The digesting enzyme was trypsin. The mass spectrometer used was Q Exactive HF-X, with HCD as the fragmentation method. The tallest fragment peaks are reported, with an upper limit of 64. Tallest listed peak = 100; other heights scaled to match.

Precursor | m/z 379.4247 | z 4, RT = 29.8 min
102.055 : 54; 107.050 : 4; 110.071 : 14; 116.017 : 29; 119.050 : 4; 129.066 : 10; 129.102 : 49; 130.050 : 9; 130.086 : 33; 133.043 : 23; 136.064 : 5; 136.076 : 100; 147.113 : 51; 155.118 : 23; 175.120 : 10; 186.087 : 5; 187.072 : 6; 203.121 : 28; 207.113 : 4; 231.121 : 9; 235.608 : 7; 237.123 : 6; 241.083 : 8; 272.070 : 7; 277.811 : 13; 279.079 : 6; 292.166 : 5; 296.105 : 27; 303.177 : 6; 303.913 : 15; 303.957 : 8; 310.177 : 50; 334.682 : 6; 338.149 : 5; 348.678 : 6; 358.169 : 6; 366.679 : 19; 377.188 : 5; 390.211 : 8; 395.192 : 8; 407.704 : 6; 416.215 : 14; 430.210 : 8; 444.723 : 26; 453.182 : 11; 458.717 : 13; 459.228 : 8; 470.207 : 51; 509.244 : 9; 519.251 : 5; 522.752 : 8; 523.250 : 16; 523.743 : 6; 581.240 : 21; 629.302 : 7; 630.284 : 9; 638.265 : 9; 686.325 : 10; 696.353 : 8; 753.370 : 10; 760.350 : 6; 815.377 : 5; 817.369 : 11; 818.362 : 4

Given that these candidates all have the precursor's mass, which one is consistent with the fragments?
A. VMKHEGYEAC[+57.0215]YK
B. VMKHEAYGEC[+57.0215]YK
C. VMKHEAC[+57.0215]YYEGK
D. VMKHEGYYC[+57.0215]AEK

Candidate B. Matching b and y ions: 5 for A, 8 for B, 3 for C and 1 for D.

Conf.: 0.99
What each peak is: 147.113 (y1) | 310.177 (y2) | 470.207 (y3) | 235.608 (y3 2+) | 696.353 (b6) | 348.678 (b6 2+) | 430.210 (b7 2+) | 458.717 (b8 2+) | 129.102 (y1-H2O) | 130.086 (y1-NH3) | 292.166 (y2-H2O) | 453.182 (y3-NH3) | 581.240 (y4-H2O) | 638.265 (y5-H2O) | 203.121 (a2) | 187.072 (internal GE) | 338.149 (internal HEA) | 102.055 (imm E) | 110.071 (imm H) | 133.043 (imm C(cam)) | 136.076 (imm Y)